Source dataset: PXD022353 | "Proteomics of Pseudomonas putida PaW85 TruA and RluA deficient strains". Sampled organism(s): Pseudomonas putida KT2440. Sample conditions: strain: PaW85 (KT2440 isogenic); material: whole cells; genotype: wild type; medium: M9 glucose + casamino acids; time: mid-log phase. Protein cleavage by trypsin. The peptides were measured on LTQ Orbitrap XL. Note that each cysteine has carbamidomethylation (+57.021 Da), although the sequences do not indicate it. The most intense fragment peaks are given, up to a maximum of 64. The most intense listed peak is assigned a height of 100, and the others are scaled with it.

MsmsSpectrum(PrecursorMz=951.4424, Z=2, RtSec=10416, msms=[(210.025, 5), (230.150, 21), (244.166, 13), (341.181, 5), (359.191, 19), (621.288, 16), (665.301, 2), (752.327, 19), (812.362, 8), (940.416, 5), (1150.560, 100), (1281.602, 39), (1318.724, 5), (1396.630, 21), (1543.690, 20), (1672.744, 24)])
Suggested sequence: TKEFDMPLQFNNFRD
Match confidence: 0.50
Alternatives: TKEFDMPIQFNNFRD (confidence 0.50)
Fragment annotation, assuming the first: b2 230.150 | b3-H2O 341.181 | b3 359.191 | b5 621.288 | y5 665.301 | b6 752.327 | y6 812.362 | y7 940.416 | y9 1150.560 | y10 1281.602 | y11 1396.630 | y12 1543.690 | y13 1672.744